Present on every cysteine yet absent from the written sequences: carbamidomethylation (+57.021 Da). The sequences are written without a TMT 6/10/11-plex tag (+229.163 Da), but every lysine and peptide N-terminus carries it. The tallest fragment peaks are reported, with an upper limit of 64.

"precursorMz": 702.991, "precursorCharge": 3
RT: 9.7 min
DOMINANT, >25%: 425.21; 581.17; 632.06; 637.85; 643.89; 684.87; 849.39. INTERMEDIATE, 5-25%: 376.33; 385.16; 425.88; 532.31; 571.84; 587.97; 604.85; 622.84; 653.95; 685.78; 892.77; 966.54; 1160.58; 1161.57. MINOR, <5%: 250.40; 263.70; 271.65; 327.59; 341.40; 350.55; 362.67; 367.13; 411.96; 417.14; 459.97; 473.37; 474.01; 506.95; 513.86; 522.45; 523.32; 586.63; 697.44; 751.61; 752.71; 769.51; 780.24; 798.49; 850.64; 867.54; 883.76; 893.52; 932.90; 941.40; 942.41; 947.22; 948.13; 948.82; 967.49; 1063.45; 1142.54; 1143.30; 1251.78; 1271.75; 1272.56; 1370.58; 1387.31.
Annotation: y9 (1063.45); y10 (1160.58); y10++ (581.17); b10 (1370.58); y3-NH3 (385.16); y5-H3PO4++ (271.65); y10-H2O++ (571.84); b6-H3PO4 (849.39); b10-H3PO4 (1272.56); y10 13C (1161.57)
Peptide call: NS[+79.9663]LT[+79.9663]AAPVNLPGT[+79.9663]NLR
Reliability: 70%
Alternatives: none of these (confidence 30%)
Observed mass: 2105.951 Da

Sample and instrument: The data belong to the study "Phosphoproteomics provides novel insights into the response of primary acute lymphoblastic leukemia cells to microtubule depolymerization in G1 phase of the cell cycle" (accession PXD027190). Sample organism: Homo sapiens. The sample: strain: ALL-5 primary acute lymphoblastic leukemia cells; material: cells (G1 phase, elutriated); health: acute lymphoblastic leukemia; medium: Iscove's Modified Dulbecco's Medium with supplements; extract: phosphopeptide enriched (TiO2 and Fe-NTA). Peptides were generated by digestion with trypsin. Acquired on Orbitrap Fusion Lumos. Fragments were measured at unit resolution, so match them within 0.5 m/z.